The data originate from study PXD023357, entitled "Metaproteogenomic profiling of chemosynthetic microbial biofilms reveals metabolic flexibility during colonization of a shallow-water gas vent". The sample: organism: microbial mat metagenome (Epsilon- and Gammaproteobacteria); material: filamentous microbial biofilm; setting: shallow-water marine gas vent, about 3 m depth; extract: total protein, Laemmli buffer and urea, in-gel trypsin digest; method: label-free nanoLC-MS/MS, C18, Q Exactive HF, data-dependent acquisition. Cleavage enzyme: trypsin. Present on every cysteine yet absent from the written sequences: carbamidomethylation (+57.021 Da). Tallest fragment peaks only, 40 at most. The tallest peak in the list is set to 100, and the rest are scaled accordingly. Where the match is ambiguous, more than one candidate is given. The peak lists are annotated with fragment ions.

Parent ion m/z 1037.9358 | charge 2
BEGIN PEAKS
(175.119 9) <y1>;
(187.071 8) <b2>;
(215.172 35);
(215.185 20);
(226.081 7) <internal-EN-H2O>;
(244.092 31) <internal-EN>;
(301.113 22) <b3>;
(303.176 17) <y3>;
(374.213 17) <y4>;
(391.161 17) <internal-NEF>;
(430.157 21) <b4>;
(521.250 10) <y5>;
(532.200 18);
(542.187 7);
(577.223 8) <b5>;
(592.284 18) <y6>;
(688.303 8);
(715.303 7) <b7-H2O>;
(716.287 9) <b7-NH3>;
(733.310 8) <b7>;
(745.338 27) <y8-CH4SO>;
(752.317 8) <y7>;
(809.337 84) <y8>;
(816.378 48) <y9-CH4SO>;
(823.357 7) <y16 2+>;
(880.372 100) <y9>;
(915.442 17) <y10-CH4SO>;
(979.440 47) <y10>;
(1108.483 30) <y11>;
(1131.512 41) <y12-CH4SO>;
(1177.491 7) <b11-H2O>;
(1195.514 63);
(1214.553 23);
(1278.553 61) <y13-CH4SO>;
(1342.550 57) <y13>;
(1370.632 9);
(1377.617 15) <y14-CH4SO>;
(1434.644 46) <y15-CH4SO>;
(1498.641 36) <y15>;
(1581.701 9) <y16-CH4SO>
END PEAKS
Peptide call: GENEFGVM[Oxidation]SEVAGCAM[Oxidation]AGAR
Est. probability: 0.99
Alternative assignments: -
PTMs: oxidation on M8 and oxidation on M16 | Calculated mass: 2073.8554 Da | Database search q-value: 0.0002 | Measured neutral mass: 2073.857 Da